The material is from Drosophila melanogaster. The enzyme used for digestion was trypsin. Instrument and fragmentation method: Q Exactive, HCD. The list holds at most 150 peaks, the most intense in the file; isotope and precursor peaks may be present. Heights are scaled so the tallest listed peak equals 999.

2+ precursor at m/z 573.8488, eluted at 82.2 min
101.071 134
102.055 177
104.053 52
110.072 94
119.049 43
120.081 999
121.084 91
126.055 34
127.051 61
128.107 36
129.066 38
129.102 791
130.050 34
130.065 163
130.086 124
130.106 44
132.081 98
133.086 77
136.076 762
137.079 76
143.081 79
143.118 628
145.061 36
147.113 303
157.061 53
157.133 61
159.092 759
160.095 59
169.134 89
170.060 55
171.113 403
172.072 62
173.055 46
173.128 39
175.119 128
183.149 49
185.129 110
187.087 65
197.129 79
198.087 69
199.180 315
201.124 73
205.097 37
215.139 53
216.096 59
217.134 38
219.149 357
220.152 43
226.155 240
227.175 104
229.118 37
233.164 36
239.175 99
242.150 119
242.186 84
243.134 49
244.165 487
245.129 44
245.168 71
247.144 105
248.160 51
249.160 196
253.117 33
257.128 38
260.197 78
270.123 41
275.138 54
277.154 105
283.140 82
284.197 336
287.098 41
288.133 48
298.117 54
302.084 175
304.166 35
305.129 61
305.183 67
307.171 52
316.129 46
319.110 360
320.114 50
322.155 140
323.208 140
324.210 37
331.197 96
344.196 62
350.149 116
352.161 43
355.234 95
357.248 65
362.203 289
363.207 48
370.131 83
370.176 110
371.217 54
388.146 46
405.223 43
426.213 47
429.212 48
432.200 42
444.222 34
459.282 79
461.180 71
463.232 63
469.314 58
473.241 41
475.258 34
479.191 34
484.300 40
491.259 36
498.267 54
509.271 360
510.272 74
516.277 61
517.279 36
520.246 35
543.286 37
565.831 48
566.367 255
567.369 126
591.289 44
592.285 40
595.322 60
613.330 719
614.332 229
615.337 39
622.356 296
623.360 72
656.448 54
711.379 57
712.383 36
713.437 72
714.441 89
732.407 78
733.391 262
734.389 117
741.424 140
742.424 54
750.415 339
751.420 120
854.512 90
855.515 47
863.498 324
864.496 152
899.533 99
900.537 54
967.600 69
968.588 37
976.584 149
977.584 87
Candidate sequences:
1. GILLQLFGGTK	0.99
Precursor error: +1.9 ppm
From protein: DNA replication licensing factor MCM4 (dpa, Q26454)
Measured neutral mass: 1145.683 Da
Peak annotations: 101.071 is imm(Q) | 120.081 is imm(F) | 121.084 is imm(F) 13C | 129.102 is y1-H2O | 130.086 is y1-NH3 | 143.118 is a2 | 147.113 is y1 | 171.113 is b2 | 198.087 is internal GGT-H2O | 216.096 is internal GGT | 248.160 is y2 | 284.197 is b3 | 305.183 is y3 | 344.196 is y4-H2O | 355.234 is internal LLQ | 362.203 is y4 | 363.207 is y4 13C | 491.259 is y5-H2O | 509.271 is y5 | 510.272 is y5 13C | 622.356 is y6 | 623.360 is y6 13C | 732.407 is y7-H2O | 733.391 is y7-NH3 | 734.389 is y7-NH3 13C | 750.415 is y7 | 751.420 is y7 13C | 863.498 is y8 | 864.496 is y8 13C | 899.533 is b9 | 900.537 is b9 13C | 976.584 is y9 | 977.584 is y9 13C